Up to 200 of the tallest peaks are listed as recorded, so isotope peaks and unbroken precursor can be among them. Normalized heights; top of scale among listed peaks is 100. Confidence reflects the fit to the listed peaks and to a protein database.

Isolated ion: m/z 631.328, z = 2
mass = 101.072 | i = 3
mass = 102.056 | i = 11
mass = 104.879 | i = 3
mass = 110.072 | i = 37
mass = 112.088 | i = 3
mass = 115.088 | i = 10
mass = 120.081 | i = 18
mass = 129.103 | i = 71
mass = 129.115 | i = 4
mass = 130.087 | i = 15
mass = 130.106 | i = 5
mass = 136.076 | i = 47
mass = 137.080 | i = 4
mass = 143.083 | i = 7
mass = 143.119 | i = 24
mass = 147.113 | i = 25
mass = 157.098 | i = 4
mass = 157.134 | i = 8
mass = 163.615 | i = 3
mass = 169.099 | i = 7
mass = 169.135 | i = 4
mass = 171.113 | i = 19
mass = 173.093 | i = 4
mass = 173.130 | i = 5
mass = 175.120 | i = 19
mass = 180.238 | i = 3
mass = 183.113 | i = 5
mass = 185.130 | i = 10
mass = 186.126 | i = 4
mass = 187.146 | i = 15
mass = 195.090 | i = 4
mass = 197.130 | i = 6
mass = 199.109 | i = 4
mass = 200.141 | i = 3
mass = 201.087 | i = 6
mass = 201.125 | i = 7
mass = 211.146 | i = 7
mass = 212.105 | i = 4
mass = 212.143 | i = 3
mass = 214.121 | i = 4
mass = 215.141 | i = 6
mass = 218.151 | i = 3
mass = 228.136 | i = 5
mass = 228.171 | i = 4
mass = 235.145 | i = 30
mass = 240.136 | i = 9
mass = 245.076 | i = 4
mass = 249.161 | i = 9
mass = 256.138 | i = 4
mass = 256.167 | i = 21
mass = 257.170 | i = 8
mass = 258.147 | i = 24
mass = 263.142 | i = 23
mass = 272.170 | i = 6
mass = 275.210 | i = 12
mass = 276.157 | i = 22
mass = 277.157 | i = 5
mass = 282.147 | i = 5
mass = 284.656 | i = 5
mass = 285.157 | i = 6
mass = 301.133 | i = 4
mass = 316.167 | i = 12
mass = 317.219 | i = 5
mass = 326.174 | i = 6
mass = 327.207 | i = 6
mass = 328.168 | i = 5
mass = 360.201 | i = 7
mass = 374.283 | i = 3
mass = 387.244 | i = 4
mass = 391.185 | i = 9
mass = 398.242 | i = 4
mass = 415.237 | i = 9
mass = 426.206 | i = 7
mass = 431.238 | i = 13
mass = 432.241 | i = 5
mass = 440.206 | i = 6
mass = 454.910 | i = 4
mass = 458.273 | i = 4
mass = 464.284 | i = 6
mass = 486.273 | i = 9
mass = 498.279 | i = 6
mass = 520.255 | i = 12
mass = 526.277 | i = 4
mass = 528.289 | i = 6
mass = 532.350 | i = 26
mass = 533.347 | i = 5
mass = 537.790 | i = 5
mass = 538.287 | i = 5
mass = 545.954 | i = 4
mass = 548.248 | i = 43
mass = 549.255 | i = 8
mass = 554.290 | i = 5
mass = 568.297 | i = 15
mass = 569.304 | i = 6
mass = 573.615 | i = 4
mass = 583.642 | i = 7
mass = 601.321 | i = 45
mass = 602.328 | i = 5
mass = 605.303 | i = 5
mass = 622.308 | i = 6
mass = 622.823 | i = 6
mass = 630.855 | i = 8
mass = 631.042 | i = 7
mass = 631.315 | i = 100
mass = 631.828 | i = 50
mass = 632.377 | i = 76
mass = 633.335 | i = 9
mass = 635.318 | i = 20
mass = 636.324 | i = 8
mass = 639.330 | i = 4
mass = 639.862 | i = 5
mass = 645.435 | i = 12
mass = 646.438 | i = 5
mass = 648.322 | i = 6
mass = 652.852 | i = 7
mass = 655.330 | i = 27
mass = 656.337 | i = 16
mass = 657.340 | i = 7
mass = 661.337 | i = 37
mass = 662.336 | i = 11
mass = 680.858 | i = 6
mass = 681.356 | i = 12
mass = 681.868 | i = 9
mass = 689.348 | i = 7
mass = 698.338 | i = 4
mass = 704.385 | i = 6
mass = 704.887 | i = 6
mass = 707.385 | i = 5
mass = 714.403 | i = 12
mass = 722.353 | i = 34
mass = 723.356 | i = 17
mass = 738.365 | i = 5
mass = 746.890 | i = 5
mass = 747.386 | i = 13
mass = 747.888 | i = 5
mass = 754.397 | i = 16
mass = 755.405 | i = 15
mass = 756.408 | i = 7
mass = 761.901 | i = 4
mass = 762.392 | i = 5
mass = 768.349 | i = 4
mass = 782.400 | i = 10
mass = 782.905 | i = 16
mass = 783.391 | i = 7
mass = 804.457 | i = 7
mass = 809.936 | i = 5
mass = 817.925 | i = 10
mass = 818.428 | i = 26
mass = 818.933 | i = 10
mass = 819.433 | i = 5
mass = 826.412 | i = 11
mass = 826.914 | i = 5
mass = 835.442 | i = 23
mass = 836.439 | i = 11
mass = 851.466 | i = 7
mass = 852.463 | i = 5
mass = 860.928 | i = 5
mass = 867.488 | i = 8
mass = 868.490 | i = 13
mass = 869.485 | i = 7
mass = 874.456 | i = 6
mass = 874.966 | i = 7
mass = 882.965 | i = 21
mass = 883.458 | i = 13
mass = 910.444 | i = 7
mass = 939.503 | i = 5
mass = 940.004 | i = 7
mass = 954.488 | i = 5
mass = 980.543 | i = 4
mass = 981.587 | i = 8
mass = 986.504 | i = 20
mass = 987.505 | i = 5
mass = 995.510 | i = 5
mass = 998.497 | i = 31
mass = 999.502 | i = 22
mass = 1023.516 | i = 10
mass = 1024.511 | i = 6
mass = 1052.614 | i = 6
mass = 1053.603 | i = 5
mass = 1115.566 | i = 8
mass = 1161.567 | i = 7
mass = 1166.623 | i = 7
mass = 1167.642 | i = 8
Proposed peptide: [Gln->pyro-Glu]-QVAEHLPLDEK (almost certain)
PTMs: cyclisation to pyroglutamate on the N-terminus | Bonds covered: 8 of 10 | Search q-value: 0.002 | Protein: Histidine kinase (C3Y92_19755, A0A4V0YRC8) | Protein positions: 342-352 | Precursor neutral mass: 1260.641 Da | Residues whose order the peaks leave open: Q1-V2, P7-L8
Marked peaks: 101.072 imm(Q); 102.056 imm(E); 110.072 imm(H); 129.103 y1-18; 130.087 y1-17; 130.106 y1-18 13C; 147.113 y1; 183.113 a2; 258.147 y2-18; 276.157 y2; 277.157 y2 13C; 282.147 b3; 326.174 internal-PLD; 391.185 y3; 520.255 a5; 526.277 y9^2+; 548.248 b5; 549.255 b5 13C; 601.321 y5; 602.328 y5 13C; 633.335 a6; 661.337 b6; 662.336 b6 13C; 714.403 y6; 851.466 y7; 852.463 y7 13C; 986.504 b9; 987.505 b9 13C
Probable second peptide in the scan: AALAAMGHDALLVSHAANR [z=3] - 143.083 b2; 175.120 y1; 256.167 b3; 327.207 b4; 360.201 y3; 398.242 b5; 431.238 y4; 568.297 y5; 655.330 y6; 754.397 y7; 867.488 y8

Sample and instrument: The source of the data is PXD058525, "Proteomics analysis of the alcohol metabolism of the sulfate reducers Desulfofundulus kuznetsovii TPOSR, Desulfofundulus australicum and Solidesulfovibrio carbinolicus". Sample conditions: material: cells; genotype: wild type; treatment: electron donor: methanol; dose: 20 mM; medium: sulfate basal medium with cobalt and vitamin B12; time: mid-exponential phase. Digested with trypsin. The instrument in this experiment was Orbitrap Exploris 480; ions were fragmented by HCD.